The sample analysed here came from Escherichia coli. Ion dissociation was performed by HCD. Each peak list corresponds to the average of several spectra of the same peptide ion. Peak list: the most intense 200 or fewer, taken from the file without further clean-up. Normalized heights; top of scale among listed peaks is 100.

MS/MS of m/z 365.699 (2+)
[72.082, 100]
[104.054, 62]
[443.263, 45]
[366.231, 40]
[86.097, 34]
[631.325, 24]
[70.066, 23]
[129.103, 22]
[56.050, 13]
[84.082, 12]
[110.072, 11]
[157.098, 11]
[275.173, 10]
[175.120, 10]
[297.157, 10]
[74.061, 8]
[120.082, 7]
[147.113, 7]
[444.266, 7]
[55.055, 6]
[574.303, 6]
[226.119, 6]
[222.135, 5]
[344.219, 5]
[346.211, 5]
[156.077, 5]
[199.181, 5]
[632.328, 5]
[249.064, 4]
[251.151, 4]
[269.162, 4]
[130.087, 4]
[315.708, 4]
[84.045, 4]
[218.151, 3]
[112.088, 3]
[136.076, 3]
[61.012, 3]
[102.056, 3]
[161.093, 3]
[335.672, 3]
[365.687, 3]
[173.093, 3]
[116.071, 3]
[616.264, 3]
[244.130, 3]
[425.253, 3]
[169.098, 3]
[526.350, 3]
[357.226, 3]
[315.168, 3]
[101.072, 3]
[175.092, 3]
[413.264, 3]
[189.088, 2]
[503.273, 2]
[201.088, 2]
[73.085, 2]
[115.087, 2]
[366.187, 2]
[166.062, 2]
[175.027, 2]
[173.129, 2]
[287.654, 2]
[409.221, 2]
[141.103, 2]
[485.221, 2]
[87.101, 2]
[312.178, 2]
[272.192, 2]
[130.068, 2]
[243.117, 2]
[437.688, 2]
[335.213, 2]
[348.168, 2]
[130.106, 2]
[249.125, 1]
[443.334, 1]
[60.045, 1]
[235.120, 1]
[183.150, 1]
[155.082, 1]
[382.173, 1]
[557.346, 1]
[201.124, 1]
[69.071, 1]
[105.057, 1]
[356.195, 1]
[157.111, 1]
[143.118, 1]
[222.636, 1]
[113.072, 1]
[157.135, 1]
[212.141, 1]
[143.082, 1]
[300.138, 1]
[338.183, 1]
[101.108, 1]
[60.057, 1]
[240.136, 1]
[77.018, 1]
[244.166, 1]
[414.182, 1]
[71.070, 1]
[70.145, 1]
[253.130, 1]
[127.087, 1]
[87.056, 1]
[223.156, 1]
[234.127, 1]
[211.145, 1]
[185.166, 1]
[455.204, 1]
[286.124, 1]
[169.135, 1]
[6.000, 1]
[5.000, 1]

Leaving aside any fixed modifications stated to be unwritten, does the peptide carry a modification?
No, nothing to report.

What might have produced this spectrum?
VGMPAGAK
Certainty: near certain, 99%

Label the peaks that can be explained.
70.066 → immonium P
71.070 → immonium P isotope
72.082 → immonium V
73.085 → immonium V isotope
84.082 → immonium K-NH3
101.108 → immonium K
104.054 → immonium M
105.057 → immonium M isotope
129.103 → a2
130.087 → y1-NH3
130.106 → a2 isotope
141.103 → PA-CO internal
147.113 → y1
157.098 → b2
169.098 → PA internal
201.124 → y2-NH3
218.151 → y2
222.135 → y5^2
222.636 → y5^2 isotope
226.119 → PAG internal
275.173 → y3
286.124 → GMP internal
287.654 → y6^2
297.157 → PAGA internal
300.138 → MPA internal
346.211 → y4
443.263 → y5
444.266 → y5 isotope
574.303 → y6
631.325 → y7
632.328 → y7 isotope